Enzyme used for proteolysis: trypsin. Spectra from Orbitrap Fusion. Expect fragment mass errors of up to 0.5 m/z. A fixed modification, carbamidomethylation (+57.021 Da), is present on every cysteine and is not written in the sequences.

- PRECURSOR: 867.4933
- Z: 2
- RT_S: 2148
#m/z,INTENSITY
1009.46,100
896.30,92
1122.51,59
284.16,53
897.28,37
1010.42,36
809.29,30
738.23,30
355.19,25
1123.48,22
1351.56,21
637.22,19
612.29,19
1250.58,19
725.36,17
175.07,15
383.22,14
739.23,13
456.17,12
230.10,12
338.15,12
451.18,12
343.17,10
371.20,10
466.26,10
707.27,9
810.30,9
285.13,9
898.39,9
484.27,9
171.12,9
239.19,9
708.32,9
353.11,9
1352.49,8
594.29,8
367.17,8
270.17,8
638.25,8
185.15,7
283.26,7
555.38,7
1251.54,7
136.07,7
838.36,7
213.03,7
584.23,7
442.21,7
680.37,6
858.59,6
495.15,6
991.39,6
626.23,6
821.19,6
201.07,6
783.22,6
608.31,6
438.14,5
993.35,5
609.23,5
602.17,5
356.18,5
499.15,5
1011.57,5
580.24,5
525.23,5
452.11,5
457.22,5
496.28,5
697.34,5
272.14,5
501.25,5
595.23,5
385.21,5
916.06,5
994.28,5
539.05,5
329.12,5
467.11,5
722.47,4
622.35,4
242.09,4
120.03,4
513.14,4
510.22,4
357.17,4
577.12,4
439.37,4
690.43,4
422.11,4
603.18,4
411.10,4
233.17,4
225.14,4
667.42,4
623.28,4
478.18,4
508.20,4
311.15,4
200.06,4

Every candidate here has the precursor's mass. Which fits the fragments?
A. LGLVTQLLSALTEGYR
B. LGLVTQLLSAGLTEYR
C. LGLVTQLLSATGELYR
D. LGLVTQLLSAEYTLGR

Answer: C
How many b and y ions does each candidate match? 17 for A, 18 for B, 20 for C and 17 for D.

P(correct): 99%
Peaks accounted for: [(136.07, "Y immonium"), (171.12, "b2"), (175.07, "y1"), (284.16, "b3"), (338.15, "y2"), (355.19, "a4"), (383.22, "b4"), (451.18, "y3"), (456.17, "a5"), (466.26, "b5-H2O"), (484.27, "b5"), (580.24, "y4"), (584.23, "a6"), (594.29, "b6-H2O"), (612.29, "b6"), (637.22, "y5"), (638.25, "y5 isotope"), (697.34, "a7"), (707.27, "b7-H2O"), (725.36, "b7"), (738.23, "y6"), (739.23, "y6 isotope"), (809.29, "y7"), (810.30, "y7 isotope"), (838.36, "b8"), (896.30, "y8"), (897.28, "y8 isotope"), (991.39, "y9-H2O"), (1009.46, "y9"), (1010.42, "y9 isotope"), (1122.51, "y10"), (1123.48, "y10 isotope"), (1250.58, "y11"), (1251.54, "y11 isotope"), (1351.56, "y12"), (1352.49, "y12 isotope")]